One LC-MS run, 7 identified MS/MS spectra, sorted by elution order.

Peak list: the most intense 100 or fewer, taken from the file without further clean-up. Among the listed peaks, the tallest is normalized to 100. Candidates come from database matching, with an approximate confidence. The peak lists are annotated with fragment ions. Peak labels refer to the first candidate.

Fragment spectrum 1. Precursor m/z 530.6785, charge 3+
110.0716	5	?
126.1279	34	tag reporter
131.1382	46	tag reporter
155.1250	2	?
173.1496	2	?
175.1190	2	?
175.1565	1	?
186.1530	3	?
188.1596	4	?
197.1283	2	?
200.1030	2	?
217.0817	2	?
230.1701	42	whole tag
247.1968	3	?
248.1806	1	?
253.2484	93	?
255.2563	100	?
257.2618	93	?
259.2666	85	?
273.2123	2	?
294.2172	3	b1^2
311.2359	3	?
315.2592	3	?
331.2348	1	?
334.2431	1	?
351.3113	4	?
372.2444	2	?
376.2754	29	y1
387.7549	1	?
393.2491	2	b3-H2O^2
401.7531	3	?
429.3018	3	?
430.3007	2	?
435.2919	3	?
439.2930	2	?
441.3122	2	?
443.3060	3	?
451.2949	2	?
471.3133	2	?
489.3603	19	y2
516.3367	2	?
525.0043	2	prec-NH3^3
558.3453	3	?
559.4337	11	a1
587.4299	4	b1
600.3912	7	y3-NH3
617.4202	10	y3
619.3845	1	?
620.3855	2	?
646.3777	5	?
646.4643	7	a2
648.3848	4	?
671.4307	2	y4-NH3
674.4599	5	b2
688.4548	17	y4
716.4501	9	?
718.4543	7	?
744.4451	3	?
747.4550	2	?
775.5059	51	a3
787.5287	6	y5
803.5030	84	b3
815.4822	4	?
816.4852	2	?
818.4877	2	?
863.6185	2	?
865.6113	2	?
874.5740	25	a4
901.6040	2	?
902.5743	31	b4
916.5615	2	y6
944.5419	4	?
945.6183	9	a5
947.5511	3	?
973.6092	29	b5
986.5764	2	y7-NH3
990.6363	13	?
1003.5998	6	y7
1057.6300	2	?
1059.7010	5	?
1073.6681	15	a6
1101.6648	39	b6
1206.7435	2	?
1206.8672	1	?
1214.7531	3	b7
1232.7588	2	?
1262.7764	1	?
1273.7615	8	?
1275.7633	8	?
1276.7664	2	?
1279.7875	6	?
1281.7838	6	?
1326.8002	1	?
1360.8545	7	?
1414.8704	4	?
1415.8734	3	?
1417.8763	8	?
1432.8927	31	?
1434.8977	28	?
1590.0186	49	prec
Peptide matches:
#1 [TMT6plex]-K[TMT6plex]SEVAQIK[TMT6plex] (prob. 0.99)
Chemical formula: C63[13C]12H131N14[15N]3O19; Calculated mass: 1589.0121 Da; Precursor error: +1.0 ppm; Bond coverage: 7 of 7; Observed mass: 1589.014 Da

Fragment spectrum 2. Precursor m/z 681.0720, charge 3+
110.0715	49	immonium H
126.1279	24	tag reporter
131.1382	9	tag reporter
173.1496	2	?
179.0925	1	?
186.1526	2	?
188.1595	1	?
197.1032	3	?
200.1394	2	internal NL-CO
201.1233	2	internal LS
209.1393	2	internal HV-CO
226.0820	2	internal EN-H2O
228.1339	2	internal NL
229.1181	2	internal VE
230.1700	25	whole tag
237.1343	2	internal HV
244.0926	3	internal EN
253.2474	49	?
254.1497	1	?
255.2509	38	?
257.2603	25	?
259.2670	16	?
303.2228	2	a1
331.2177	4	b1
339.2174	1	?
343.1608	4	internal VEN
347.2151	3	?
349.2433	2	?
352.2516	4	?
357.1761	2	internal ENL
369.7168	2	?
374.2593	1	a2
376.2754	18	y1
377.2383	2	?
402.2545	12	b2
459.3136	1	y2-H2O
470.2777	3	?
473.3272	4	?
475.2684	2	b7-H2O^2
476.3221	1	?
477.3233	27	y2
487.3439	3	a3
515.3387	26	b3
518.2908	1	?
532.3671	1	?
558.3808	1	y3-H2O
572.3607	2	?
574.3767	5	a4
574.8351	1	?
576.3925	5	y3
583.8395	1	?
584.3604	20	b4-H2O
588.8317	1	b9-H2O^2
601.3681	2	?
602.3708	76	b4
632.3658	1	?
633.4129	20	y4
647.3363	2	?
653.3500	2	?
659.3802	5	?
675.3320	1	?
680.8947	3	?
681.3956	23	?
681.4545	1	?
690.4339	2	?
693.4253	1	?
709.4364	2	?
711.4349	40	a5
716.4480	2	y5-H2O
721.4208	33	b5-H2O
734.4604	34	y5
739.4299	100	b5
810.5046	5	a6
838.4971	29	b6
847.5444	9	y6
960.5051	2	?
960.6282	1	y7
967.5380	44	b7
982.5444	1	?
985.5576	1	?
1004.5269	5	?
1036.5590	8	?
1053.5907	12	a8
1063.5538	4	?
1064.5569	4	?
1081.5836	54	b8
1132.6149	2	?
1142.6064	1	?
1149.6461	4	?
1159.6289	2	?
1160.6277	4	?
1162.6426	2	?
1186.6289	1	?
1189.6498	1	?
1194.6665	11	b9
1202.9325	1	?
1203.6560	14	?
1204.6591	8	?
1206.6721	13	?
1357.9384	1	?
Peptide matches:
#1 [TMT6plex]-TALSHVENLITGVTK[TMT6plex] (prob. 0.99)
Chemical formula: C85[13C]8H159N21[15N]2O27; Calculated mass: 2040.1985 Da; Precursor error: -2.1 ppm; Bond coverage: 14 of 14; Observed mass: 2040.194 Da

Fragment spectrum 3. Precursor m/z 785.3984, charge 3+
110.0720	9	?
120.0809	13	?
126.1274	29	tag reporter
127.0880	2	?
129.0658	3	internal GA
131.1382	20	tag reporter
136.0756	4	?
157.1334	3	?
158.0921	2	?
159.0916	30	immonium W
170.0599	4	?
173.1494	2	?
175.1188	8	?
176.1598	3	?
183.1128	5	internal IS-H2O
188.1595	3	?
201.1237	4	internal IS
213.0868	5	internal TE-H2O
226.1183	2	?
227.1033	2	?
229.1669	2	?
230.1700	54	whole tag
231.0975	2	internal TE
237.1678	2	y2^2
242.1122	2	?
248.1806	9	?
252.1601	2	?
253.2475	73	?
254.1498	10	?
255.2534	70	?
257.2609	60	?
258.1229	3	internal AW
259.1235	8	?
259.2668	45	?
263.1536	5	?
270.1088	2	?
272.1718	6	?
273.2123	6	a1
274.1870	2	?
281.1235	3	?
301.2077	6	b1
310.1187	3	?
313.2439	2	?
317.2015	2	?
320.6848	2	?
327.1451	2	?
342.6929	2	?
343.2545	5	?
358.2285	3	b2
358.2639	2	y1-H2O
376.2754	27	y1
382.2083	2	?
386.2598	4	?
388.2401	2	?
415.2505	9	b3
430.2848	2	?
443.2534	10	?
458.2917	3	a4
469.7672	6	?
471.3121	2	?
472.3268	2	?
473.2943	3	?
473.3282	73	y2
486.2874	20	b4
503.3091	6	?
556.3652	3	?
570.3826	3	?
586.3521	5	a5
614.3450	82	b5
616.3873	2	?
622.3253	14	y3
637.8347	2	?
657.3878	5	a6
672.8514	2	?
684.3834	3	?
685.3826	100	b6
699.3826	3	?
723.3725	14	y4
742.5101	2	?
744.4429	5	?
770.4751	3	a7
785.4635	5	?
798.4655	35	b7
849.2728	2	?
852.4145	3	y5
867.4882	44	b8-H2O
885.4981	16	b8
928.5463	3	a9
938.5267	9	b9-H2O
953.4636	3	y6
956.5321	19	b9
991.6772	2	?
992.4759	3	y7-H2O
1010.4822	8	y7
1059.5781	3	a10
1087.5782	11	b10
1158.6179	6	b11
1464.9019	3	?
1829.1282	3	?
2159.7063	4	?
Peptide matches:
#1 [+229.1629]-AGGAQAISAMAWGTETC[+45.9877]PK[+229.1629] (prob. 0.90)
Observed mass: 2353.173 Da

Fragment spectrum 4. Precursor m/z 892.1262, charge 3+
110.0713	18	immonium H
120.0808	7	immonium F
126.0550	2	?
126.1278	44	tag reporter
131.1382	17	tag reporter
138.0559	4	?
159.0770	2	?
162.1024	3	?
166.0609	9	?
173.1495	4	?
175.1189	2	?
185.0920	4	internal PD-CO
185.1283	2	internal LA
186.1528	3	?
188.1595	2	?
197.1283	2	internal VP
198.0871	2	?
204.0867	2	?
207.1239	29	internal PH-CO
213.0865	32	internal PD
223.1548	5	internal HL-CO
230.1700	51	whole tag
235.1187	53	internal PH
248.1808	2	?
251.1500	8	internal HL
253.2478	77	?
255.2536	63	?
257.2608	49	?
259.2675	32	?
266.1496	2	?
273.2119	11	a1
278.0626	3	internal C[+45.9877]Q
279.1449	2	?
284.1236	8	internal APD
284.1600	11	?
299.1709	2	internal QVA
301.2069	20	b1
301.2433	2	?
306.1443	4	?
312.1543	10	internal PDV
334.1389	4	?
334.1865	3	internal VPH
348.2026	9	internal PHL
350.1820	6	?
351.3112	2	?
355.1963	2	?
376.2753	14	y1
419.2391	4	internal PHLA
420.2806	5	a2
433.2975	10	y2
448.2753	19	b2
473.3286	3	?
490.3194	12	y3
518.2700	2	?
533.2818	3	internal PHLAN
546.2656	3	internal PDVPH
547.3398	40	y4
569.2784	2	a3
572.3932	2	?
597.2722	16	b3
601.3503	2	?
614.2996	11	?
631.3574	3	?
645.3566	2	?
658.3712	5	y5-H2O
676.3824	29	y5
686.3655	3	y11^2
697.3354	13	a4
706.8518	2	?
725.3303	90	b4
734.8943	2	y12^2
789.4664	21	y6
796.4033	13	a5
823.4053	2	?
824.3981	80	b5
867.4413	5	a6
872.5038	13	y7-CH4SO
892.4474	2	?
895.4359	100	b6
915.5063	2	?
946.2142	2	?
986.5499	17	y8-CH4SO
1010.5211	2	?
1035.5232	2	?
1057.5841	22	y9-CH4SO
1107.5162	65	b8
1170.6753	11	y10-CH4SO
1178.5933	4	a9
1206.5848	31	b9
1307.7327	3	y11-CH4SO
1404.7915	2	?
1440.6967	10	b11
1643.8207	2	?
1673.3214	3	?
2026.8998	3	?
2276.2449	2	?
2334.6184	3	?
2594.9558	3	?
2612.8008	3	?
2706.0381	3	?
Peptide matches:
#1 [+229.1629]-AFC[+45.9877]QVAPDVPHLANM[+15.9949]LEGGGK[+229.1629] (prob. 0.90)
Observed mass: 2673.357 Da

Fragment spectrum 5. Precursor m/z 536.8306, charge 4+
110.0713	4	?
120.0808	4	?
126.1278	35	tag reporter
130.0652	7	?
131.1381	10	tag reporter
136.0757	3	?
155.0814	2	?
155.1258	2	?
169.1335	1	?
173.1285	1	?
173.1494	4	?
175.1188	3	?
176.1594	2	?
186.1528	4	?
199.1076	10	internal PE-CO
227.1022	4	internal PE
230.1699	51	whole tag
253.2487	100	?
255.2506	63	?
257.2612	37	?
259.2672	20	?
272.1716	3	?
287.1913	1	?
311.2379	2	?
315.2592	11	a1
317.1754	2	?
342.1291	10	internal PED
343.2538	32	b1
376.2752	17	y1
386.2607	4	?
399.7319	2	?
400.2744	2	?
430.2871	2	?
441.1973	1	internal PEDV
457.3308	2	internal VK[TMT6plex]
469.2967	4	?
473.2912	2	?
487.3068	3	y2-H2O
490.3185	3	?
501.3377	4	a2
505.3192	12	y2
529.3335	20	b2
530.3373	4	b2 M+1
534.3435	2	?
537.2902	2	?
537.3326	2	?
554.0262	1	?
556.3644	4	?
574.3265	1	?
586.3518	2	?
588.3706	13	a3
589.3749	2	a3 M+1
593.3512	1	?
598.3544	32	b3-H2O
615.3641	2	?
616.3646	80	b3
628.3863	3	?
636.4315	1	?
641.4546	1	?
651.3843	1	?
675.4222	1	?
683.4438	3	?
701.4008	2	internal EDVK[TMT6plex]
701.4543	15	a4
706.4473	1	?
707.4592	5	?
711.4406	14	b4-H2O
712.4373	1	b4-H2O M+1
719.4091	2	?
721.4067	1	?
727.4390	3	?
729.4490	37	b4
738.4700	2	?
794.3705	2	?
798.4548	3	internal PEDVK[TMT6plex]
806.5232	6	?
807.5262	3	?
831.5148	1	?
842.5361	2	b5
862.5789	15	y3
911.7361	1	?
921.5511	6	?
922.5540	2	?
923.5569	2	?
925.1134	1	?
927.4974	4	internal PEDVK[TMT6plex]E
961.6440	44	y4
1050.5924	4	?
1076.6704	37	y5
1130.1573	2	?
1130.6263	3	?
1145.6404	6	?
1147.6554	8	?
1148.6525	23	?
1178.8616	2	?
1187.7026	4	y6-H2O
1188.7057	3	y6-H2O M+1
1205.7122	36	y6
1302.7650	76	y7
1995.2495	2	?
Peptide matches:
#1 [TMT6plex]-LWSLIPEDVK[TMT6plex]EK[TMT6plex] (prob. 0.99)
Chemical formula: C92[13C]12H169N18[15N]3O26; Calculated mass: 2143.2861 Da; Precursor error: +3.3 ppm; Bond coverage: 11 of 11; Observed mass: 2143.293 Da

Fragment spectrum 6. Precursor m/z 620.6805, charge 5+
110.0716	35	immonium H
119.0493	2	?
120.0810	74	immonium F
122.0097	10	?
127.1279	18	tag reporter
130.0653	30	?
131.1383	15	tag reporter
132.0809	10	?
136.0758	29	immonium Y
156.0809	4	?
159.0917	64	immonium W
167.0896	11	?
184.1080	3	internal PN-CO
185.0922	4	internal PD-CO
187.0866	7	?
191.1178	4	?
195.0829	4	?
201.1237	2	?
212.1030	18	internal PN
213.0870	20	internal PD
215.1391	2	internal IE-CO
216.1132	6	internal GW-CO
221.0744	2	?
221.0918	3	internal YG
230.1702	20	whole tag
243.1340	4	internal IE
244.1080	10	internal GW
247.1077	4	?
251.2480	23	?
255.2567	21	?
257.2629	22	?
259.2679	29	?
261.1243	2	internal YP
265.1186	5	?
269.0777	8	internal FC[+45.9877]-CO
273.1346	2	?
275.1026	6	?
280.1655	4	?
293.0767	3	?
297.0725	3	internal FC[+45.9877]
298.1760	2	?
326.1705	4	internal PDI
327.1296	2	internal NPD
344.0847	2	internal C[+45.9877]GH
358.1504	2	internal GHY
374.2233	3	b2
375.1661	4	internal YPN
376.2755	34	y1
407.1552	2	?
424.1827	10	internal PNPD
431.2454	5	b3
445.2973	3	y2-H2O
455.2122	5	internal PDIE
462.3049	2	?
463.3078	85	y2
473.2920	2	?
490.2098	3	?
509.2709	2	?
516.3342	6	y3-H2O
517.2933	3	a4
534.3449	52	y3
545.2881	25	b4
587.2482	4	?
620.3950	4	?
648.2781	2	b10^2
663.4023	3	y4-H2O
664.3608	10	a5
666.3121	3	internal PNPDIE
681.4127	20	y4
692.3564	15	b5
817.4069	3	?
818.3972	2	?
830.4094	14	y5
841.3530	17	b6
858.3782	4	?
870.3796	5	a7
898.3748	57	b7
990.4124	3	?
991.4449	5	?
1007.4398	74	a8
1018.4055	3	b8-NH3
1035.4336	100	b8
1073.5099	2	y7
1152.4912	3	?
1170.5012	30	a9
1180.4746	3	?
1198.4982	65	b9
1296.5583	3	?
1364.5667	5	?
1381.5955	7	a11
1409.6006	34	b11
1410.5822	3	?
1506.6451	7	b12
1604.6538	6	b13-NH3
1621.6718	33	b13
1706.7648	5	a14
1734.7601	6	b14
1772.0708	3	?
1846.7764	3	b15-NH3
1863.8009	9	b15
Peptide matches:
#1 [+229.1629]-GSGNFC[+45.9877]GHYPNPDIEYGWC[+45.9877]FASK[+229.1629] (prob. 0.90)
Observed mass: 3098.366 Da

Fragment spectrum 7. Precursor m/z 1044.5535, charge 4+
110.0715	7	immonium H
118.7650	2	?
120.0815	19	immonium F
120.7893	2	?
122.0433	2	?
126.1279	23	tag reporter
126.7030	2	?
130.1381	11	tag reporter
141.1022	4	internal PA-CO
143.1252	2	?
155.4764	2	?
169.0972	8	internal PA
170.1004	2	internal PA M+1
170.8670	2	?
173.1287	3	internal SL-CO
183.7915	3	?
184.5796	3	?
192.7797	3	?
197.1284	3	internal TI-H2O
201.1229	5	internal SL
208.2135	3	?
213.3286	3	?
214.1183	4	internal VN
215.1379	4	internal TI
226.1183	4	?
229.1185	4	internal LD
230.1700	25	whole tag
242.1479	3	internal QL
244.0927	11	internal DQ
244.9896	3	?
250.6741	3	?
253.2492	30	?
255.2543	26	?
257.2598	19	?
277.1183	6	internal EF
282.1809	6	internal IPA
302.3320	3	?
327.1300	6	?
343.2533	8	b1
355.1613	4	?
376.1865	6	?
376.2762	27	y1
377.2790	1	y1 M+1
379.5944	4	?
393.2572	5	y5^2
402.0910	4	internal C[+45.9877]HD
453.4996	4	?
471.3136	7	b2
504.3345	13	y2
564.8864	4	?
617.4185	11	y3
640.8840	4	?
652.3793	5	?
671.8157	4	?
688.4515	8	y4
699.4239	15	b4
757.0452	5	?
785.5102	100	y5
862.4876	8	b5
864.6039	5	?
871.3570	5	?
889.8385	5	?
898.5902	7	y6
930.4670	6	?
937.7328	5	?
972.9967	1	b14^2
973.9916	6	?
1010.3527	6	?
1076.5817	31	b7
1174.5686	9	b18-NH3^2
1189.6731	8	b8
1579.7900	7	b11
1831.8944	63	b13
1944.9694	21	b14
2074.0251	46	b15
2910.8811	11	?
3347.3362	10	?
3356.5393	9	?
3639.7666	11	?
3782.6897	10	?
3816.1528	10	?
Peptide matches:
#1 [+229.1629]-LQLDYVDILQC[+45.9877]HDIEFGSLDQIVNETIPALQK[+229.1629] (prob. 0.90)
Observed mass: 4174.185 Da

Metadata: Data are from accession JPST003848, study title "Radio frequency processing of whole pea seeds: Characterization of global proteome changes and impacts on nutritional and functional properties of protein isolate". The sample under study is from Lathyrus oleraceus subsp. oleraceus. Sample conditions: material: seed protein isolate. Protein digestion was performed with trypsin. The measurements were made on Q Exactive.